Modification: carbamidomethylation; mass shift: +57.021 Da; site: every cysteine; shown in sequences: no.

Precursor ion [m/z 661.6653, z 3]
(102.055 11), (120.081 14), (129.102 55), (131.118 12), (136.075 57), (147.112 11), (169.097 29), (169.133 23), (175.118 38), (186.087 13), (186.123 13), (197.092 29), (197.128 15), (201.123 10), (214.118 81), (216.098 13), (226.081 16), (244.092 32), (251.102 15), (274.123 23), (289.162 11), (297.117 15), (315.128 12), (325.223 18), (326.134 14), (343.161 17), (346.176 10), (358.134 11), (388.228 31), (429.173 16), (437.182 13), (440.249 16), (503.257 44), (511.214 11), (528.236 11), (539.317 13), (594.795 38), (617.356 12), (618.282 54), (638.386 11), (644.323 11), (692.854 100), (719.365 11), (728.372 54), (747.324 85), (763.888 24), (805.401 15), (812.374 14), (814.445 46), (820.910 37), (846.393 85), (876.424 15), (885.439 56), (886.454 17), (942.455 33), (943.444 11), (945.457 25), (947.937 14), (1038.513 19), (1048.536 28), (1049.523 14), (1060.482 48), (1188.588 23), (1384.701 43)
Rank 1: VNENAAPVKDVVEDDVNR
Probability: 99%
Error: +1.8 ppm
Cleavages seen: 17 of 17
Source protein: PWWP domain-containing protein (AXG93_3309s1480, A0A176W5S8)
Position in protein: 767-784
Species: Marchantia polymorpha
Residues the ladder does not order: none
Peak identities: 175.118 [y1 +R], 289.162 [y2 +N], 388.228 [y3 +V], 503.257 [y4 +D], 618.282 [y5 +D], 747.324 [y6 +E], 846.393 [y7 +V], 945.457 [y8 +V], 1060.482 [y9 +D], 1188.588 [y10 +K], 594.795 [y10++], 644.323 [y11++ +V], 1384.701 [y12 +P], 692.854 [y12++], 728.372 [y13++ +A], 763.888 [y14++ +A], 820.910 [y15++ +N], 885.439 [y16++ +E], 942.455 [y17++ +N], 214.118 [b2 +VN], 343.161 [b3 +E], 528.236 [b5 +NA], 1038.513 [b10], 719.365 [y13-H2O++], 876.424 [y16-H2O++], 197.092 [b2-NH3], 326.134 [b3-NH3], 511.214 [b5-NH3], 186.123 [a2], 169.097 [int. AP], 169.133 [int. PV-CO], 186.087 [int. NA], 197.128 [int. PV], 216.098 [int. NE-CO], 226.081 [int. NE-H2O], 244.092 [int. NE], 297.117 [int. ENA-H2O], 315.128 [int. ENA], 325.223 [int. PVK], 358.134 [int. NEN], 429.173 [int. NENA], 440.249 [int. PVKD], 539.317 [int. PVKDV], 638.386 [int. PVKDVV], 102.055 [imm. E]

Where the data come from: The sample comes from Marchantia polymorpha. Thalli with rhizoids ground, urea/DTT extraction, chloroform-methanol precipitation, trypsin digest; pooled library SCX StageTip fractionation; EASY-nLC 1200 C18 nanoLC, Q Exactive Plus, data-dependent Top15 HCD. Sample conditions: run type: fraction series; material: thallus with rhizoids; pooled conditions: Tak-1, Tak-2, Mpfer-1, Mpmri-1; extract: strong cation exchange fractionation; fraction: SCX fraction 6. Protein cleavage by trypsin. Mass spectrometer Q Exactive Plus, fragmentation HCD.